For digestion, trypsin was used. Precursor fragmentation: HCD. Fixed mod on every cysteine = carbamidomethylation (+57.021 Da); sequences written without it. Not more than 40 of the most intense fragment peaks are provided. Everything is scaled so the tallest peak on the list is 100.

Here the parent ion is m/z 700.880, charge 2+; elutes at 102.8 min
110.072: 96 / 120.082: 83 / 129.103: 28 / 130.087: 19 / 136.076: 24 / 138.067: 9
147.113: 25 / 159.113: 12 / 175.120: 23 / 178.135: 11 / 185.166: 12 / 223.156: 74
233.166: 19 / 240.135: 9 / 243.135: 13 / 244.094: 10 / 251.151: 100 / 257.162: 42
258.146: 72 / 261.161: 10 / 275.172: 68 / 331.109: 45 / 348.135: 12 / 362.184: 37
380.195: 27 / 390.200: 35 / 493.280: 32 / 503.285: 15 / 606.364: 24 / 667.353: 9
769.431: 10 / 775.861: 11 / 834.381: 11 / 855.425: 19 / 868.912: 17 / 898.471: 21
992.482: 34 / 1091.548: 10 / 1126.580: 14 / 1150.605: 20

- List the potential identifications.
  HLEIIYEIN[+0.9840]QK (99%)

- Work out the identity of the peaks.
  y(1) +K at 147.113, y(2) +Q at 275.172, y(3) +N[+0.9840] at 390.200, y(4) +I at 503.285, y(9) at 1150.605, b(2) +HL at 251.151, b(3) +E at 380.195, b(4) +I at 493.280, b(5) +I at 606.364, b(6) +Y at 769.431, b(7) +E at 898.471, b(9) +IN[+0.9840] at 1126.580, y(1)-H2O at 129.103, y(1)-NH3 at 130.087, y(2)-H2O at 257.162, y(2)-NH3 at 258.146, b(3)-H2O at 362.184, a(2) at 223.156, int(LE) at 243.135, int(N[+0.9840]Q) at 244.094, imm H at 110.072, imm Y at 136.076

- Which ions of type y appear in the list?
  y1, y2, y3, y4 and y9.

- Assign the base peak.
  It is b(2) at m/z 251.151: the first 2 residues (HL), charge 1+.